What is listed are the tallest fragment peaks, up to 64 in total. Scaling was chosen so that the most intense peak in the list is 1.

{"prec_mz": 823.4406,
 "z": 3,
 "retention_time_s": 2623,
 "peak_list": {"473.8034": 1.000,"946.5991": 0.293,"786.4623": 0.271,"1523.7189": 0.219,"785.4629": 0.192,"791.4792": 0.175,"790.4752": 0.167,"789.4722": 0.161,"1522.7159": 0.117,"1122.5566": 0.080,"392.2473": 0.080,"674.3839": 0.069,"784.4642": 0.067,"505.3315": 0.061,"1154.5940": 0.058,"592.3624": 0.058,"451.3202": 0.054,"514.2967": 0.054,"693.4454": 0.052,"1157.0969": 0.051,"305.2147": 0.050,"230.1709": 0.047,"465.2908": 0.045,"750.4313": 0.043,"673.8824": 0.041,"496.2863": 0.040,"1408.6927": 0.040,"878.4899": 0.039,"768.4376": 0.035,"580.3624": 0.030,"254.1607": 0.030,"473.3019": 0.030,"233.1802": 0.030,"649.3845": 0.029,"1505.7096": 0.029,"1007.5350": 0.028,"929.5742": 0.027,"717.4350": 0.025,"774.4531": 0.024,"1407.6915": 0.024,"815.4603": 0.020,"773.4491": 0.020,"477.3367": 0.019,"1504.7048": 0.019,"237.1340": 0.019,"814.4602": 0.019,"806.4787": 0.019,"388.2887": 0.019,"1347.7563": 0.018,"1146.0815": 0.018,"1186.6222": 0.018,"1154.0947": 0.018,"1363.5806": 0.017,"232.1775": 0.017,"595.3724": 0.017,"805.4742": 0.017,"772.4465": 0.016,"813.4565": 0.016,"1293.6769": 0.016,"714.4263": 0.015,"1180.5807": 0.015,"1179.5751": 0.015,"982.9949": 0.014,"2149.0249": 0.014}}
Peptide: [TMTpro]-SLSGTQEDGLDDPRLEK[TMTpro]
Reliability: 0.99
Mods: a TMTpro tag on the N-terminus and a TMTpro tag on K17
Molecular formula: C92[13C]14H176N24[15N]4O38
Calculated mass: 2467.3051 Da
Matched intensity: 54%
Bonds covered: 14 of 16
Organism: Homo sapiens
Measured neutral mass: 2467.300 Da
Order taken from the database: L10-D11, P13-R14
Peak assignments:
mz,ion
451.3202,y1 +K[TMTpro]
580.3624,y2 +E
693.4454,y3 +L
946.5991,y5 +PR
473.8034,y5^2
673.8824,y9^2
392.2473,b1 +[TMTpro]-S
505.3315,b2 +L
592.3624,b3 +S
649.3845,b4 +G
750.4313,b5 +T
878.4899,b6 +Q
1007.5350,b7 +E
1122.5566,b8 +D
1179.5751,b9 +G
1407.6915,b11 +LD
1522.7159,b12 +D
929.5742,y5-NH3
465.2908,y5-NH3^2
1504.7048,b12-H2O
477.3367,a2
254.1607,internal PR
496.2863,internal PRLE
305.2147,tag ion
1180.5807,b9 M+1
1408.6927,b11 M+1
1505.7096,b12-H2O M+1

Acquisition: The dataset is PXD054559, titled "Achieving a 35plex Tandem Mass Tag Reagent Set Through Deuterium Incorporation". Origin (species): Homo sapiens. Conditions of this sample: material: cells. Digested with trypsin. Fragmented using HCD.